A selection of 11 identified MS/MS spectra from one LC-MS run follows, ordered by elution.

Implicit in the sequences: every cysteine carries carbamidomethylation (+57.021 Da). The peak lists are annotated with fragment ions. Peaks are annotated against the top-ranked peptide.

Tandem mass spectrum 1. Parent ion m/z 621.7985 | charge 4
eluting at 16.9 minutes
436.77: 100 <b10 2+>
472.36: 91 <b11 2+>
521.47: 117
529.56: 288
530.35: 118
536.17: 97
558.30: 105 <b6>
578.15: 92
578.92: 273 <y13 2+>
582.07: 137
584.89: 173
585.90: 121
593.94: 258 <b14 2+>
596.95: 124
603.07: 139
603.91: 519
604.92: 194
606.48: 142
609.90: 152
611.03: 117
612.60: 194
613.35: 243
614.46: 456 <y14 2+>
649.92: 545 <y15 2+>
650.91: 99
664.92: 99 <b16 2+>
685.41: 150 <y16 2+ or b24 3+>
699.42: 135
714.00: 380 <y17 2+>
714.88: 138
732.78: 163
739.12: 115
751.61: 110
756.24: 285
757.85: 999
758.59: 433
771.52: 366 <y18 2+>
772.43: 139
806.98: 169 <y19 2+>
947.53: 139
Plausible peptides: {"GTKAEAGEGAADGAAADGAEGAKPAAGGR": "fairly confident, 90%"}

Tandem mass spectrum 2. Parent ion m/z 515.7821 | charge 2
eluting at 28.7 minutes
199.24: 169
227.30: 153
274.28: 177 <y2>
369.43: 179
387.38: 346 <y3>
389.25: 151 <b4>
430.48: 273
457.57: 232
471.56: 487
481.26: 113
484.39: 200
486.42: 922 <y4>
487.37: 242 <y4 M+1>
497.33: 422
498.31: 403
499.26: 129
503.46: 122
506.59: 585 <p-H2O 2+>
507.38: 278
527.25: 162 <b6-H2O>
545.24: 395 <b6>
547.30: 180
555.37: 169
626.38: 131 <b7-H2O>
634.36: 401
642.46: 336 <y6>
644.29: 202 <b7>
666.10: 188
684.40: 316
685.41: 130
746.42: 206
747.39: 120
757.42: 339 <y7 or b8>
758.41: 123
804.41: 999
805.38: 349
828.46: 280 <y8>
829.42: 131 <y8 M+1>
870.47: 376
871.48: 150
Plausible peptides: {"SDADGVVIVR": "confident, 99%"}

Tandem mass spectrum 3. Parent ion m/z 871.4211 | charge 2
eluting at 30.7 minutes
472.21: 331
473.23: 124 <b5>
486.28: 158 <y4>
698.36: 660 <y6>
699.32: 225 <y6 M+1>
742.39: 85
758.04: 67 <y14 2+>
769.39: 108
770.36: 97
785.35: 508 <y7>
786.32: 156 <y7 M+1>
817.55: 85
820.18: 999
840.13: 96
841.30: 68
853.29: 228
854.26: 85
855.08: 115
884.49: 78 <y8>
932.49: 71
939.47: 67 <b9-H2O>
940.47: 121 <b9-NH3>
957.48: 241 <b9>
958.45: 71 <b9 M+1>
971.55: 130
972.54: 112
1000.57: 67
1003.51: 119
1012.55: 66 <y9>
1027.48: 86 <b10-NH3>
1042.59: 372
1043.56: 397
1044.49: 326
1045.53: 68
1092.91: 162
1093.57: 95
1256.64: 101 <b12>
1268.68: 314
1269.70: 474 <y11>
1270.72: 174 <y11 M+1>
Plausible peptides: {"NLSASEQQVSPDPDVR": "fairly confident, 90%"}

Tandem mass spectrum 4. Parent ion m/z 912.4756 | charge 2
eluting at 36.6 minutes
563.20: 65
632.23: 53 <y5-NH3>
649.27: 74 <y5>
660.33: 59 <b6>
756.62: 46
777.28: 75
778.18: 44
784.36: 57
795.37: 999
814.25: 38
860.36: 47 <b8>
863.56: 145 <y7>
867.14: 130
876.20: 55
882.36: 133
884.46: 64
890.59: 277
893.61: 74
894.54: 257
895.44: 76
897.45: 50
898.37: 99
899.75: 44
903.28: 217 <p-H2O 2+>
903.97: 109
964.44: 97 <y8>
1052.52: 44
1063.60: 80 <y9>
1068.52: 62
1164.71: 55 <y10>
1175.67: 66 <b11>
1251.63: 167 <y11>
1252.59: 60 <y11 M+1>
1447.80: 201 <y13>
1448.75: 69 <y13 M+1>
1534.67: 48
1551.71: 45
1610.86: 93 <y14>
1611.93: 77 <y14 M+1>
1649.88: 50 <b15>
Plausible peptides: {"GRYPVSTVTTICNISR": "confident, 99%"}

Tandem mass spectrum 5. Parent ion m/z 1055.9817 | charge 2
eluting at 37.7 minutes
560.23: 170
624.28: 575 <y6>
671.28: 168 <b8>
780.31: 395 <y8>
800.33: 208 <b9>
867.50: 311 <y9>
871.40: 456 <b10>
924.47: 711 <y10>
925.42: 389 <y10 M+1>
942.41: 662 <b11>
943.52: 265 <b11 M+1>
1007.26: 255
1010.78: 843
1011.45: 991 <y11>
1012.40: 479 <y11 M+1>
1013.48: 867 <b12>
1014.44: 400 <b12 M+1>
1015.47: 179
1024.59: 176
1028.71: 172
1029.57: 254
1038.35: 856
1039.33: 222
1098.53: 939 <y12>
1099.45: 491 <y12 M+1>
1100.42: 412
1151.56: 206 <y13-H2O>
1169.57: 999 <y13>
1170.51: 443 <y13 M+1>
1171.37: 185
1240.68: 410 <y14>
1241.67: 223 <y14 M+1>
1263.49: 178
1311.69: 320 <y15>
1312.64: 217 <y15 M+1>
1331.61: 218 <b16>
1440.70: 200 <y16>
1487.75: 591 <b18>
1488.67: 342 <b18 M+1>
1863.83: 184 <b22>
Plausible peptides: {"AADAAEAAEAAASSGSGVSM(ox)AATK": "fairly confident, 90%"}

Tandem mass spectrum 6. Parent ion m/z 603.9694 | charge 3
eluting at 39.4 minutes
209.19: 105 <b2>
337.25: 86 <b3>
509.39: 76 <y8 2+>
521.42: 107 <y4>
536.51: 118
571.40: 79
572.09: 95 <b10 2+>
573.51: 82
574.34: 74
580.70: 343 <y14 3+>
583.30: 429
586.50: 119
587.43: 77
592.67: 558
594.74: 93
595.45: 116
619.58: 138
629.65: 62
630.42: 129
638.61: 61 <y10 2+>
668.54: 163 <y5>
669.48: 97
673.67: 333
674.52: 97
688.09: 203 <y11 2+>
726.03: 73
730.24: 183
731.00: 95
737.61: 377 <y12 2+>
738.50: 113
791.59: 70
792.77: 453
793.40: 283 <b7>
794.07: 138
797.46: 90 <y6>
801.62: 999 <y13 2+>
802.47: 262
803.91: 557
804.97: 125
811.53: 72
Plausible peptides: {"AHQVVEEGYEFFAKR": "confident, 99%"}

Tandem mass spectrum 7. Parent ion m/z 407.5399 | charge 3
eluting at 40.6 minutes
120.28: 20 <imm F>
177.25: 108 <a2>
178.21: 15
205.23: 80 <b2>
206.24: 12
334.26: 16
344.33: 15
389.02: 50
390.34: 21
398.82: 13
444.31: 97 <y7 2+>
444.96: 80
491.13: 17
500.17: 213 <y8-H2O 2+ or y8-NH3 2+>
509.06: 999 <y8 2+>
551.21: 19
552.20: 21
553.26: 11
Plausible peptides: {"GFESLHVFER": "fairly confident, 90%"}

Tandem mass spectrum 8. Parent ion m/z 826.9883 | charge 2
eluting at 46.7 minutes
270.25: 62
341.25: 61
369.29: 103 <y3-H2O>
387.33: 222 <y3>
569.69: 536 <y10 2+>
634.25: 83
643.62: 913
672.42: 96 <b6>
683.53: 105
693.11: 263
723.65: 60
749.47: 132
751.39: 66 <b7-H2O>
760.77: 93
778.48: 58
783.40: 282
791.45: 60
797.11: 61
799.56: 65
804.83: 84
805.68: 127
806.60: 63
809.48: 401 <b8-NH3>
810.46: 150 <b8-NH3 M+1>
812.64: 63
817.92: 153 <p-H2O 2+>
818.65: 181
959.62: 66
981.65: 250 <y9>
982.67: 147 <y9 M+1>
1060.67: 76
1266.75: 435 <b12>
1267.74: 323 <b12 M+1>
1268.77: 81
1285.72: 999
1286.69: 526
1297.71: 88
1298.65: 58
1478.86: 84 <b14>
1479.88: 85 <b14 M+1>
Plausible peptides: {"IVTSDRPGLLVDIVR": "fairly confident, 90%"}

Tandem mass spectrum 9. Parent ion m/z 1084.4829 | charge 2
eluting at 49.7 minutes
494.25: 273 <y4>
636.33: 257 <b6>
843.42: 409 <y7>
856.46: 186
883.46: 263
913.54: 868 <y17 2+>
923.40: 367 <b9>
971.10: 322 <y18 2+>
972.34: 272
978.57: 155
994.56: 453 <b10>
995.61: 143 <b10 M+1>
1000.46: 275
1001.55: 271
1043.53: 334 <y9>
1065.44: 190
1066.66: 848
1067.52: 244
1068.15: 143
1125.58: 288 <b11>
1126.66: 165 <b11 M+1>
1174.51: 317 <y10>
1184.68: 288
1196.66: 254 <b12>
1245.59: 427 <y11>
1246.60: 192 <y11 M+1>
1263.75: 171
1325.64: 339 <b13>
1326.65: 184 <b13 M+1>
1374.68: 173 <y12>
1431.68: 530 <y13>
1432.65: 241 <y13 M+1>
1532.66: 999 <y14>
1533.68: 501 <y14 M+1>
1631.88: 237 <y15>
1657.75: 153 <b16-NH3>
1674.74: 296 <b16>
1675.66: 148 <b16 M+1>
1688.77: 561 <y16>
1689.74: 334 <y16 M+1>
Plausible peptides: {"NLDHGVTGEAMAESFDAFEK": "confident, 99%"}

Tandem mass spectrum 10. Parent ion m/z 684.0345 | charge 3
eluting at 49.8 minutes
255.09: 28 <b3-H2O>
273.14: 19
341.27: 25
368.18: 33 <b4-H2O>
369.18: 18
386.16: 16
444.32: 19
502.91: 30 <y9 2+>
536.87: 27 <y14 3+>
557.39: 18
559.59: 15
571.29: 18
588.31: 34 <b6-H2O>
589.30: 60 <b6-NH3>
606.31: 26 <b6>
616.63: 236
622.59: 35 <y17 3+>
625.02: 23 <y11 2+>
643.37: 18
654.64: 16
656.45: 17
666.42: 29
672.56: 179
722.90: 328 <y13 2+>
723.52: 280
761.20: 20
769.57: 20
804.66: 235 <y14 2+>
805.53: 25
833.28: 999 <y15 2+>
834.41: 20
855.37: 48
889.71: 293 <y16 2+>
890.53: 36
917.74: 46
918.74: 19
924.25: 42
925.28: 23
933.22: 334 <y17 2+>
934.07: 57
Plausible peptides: {"ANSLGYPVMIRPSYVLGGR": "fairly confident, 90%"}

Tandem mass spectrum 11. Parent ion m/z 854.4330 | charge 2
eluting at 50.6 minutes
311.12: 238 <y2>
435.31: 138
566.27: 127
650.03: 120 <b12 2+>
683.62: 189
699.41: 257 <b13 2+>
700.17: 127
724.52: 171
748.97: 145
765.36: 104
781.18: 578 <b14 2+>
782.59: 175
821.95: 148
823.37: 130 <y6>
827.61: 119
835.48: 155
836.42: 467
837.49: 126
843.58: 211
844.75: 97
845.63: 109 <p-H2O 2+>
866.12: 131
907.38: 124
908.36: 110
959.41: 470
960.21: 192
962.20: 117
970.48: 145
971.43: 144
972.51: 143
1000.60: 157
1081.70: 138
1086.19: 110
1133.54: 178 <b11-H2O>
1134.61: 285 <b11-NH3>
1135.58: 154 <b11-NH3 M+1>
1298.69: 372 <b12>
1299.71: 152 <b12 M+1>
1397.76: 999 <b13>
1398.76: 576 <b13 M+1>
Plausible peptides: {"LAQALLSSTHEFVYE": "fairly confident, 90%"}

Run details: The biological material was derived from Chlamydomonas reinhardtii. Conditions of this sample: run type: fraction series; material: whole cells; fraction: 50. The proteins were cleaved with trypsin. The experiment used CID for fragmentation. The fragment scans are low resolution (about ±0.5 m/z).